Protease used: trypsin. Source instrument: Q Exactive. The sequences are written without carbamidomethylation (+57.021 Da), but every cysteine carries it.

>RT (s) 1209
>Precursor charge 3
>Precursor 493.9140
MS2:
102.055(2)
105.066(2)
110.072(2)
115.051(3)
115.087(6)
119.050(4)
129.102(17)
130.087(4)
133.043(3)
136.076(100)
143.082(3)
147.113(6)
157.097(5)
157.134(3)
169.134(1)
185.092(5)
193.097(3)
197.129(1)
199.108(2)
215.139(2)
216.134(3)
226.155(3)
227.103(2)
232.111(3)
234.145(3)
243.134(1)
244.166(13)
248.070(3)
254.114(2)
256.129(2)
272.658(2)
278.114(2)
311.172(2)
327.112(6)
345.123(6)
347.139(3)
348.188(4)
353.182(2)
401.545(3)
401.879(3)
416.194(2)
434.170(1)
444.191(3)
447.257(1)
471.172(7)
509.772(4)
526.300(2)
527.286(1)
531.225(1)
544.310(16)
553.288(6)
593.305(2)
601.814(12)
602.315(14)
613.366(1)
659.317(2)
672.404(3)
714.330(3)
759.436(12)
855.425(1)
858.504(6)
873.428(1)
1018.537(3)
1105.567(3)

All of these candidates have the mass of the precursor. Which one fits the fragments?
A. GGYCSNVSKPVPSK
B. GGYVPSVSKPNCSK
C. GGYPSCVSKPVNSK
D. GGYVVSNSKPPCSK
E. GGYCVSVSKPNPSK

C

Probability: 99%
Annotated peaks: {"115.051": "b2", "129.102": "y1-H2O", "130.087": "y1-NH3", "133.043": "imm C(cam)", "136.076": "imm Y", "147.113": "y1", "157.097": "PS-CO internal", "169.134": "PV-CO internal", "185.092": "PS internal", "197.129": "PV internal", "216.134": "y2-H2O", "226.155": "KP internal", "234.145": "y2", "248.070": "SC internal", "272.658": "y5++", "278.114": "b3", "311.172": "PVN internal", "327.112": "PSC-H2O internal", "345.123": "PSC internal", "347.139": "SCV internal", "348.188": "y3", "401.545": "y11+++", "401.879": "y11+++ isotope", "434.170": "SCVS internal", "444.191": "b5-H2O", "447.257": "y4", "509.772": "y9++", "526.300": "y5-H2O", "527.286": "y5-NH3", "531.225": "PSCVS internal", "544.310": "y5", "553.288": "y10++", "593.305": "y11-NH3++", "601.814": "y11++", "602.315": "y11++ isotope", "659.317": "PSCVSK internal", "672.404": "y6", "759.436": "y7", "858.504": "y8", "1018.537": "y9", "1105.567": "y10"}